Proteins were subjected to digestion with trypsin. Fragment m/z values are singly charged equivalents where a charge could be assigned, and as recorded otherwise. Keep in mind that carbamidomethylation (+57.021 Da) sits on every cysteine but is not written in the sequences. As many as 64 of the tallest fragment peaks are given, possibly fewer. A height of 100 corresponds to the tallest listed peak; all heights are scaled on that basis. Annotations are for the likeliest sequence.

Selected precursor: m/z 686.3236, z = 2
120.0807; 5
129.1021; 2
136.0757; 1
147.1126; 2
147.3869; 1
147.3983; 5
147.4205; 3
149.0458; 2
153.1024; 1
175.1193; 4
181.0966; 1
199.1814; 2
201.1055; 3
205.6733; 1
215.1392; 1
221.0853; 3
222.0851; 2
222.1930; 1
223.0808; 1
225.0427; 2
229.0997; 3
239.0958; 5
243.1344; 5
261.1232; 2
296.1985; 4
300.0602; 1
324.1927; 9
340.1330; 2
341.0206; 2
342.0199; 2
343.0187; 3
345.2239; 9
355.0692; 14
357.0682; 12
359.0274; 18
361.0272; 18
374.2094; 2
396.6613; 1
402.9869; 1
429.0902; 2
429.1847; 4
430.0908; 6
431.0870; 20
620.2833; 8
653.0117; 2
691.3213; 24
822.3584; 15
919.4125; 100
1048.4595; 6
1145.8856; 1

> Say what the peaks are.
y1 at 175.12; y3 at 345.22; y5 at 620.28; y6 at 691.32; y7 at 822.36; y8 at 919.41; y9 at 1048.46; b3 at 324.19; a3 at 296.20; internal PM-CO at 201.11; internal IE-CO at 215.14; internal PM at 229.10; internal IE at 243.13

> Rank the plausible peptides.
(pyro)-QVIEPMACDGLR
Assignment confidence: 0.99

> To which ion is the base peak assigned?
It is y8 at m/z 919.4125: the last 8 residues (PMACDGLR), charge 1+.

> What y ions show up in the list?
y1, y3, y5, y6, y7, y8 and y9.